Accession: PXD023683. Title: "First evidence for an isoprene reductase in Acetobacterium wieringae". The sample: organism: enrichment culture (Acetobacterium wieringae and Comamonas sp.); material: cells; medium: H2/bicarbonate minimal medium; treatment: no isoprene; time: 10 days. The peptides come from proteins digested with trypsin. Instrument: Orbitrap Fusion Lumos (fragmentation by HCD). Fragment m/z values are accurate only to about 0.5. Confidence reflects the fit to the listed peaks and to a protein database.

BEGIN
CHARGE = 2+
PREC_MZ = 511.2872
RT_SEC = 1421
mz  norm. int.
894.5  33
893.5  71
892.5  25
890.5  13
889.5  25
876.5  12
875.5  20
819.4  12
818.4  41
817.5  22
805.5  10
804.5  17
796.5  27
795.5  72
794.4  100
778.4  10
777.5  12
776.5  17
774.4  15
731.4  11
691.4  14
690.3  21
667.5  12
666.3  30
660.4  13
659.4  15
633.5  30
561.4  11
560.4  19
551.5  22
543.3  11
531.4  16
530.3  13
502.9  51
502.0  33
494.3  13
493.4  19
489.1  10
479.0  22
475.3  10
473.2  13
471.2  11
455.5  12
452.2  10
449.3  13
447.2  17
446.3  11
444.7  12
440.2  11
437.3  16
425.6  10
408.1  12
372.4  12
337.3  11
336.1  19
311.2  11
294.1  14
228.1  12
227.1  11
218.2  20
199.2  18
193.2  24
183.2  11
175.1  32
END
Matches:
1. KVGAN[+0.9840]GYIAK (secure, 99%)
Modifications: deamidation on N5
Error: -0.5 ppm
Annotated peaks:
mz,ion
794.4,y8
893.5,y9
894.5,y9 M+1
502.0,prec-H2O++
666.3,y6
551.5,y5
875.5,b9
218.2,y2
804.5,b8
447.2,y9++
776.5,a8 or y8-H2O
667.5,y6 M+1
228.1,b2
471.2,b5
805.5,b8 M+1